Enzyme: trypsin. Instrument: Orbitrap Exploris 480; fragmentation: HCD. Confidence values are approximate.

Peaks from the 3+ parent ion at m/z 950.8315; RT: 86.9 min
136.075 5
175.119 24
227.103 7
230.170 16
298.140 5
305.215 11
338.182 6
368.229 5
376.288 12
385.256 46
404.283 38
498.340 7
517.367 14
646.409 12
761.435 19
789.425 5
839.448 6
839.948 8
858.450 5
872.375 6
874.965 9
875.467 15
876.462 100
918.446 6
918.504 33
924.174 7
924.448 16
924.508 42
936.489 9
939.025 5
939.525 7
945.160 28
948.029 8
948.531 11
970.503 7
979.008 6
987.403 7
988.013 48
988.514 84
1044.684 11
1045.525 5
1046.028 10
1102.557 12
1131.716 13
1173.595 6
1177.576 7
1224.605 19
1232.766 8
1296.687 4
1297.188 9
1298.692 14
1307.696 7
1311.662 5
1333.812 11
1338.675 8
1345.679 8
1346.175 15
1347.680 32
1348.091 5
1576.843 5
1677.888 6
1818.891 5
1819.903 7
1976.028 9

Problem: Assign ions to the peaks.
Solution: 136.075 = imm(Y) | 175.119 = y1 | 227.103 = internal-PE | 298.140 = internal-PEA | 305.215 = intact tag | 368.229 = y3-NH3 | 376.288 = a1 | 385.256 = y3 | 404.283 = b1 | 498.340 = y4 | 517.367 = b2 | 646.409 = b3 | 761.435 = b4 | 839.448 = y12^2 | 839.948 = y12^2 isotope | 858.450 = b5-H2O | 874.965 = y13^2 | 875.467 = y13^2 isotope | 876.462 = b5 | 945.160 = precursor-NH3^3 | 979.008 = y15-H2O^2 | 988.013 = y15^2 | 988.514 = y15^2 isotope | 1044.684 = y7 | 1045.525 = y16^2 | 1046.028 = y16^2 isotope | 1102.557 = b7 | 1131.716 = y8 | 1173.595 = b8 | 1224.605 = b17-H2O^2 | 1232.766 = y9 | 1333.812 = y10 | 1338.675 = b19^2 | 1576.843 = y11 | 1677.888 = y12

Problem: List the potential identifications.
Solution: [TMTpro]-VLEDDPEATY[Phospho]TTSGGK[TMTpro]IPIR - secure, 98%

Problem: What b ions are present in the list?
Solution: b1, b2, b3, b4, b5, b7, b8 and b19.